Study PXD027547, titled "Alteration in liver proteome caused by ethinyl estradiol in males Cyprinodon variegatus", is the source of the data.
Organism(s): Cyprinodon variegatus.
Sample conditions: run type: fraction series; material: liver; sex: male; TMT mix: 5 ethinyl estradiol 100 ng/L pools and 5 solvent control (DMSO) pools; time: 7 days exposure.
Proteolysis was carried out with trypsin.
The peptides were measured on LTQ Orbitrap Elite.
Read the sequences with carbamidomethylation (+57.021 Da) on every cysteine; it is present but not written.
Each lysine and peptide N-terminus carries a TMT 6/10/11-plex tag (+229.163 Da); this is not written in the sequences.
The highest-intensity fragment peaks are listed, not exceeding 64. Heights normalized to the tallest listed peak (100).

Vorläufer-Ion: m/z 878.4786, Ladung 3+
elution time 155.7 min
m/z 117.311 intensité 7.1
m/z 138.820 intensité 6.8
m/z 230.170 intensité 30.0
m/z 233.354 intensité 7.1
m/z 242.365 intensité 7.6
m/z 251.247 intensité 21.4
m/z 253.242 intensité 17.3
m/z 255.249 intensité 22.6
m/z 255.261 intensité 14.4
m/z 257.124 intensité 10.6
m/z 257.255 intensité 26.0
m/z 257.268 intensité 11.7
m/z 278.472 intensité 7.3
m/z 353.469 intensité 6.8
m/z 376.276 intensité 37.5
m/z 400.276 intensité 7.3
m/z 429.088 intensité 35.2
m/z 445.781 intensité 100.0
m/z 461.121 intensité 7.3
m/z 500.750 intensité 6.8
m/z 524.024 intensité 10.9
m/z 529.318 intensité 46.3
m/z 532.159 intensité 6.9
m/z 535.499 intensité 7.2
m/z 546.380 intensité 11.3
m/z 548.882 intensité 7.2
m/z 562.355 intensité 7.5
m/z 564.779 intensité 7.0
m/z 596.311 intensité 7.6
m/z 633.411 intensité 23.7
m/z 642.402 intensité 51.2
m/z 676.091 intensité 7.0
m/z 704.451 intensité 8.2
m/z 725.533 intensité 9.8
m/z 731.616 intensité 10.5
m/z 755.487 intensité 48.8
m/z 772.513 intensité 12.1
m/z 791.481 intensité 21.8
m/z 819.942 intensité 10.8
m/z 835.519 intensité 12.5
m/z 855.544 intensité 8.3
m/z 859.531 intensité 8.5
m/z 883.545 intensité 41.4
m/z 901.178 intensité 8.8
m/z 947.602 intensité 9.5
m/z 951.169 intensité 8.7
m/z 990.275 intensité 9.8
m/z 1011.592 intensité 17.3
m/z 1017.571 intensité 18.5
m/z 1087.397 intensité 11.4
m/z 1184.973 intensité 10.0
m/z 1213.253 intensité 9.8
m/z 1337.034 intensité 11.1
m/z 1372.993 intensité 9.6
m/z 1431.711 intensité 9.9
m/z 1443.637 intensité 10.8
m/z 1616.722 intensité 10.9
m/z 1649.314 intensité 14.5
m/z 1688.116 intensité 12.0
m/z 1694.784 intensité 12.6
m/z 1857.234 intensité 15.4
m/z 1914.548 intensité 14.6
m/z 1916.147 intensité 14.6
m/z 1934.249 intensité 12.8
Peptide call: AVELLQQFSEQNPESASGIK, confident
Mods: only the fixed ones
Molecular formula: C110[13C]8H191N27[15N]2O38
Precursor error: +1.0 ppm
Residues whose order the peaks leave open: A1-V2, F8-N12, P13-E14, G18-I19
Explained peaks: 230.170: intact tag; 376.276: y_1; 400.276: b_2; 529.318: b_3; 546.380: y_3; 633.411: y_4; 642.402: b_4; 704.451: y_5; 755.487: b_5; 791.481: y_6; 855.544: a_6; 883.545: b_6; 1011.592: b_7; 1017.571: y_8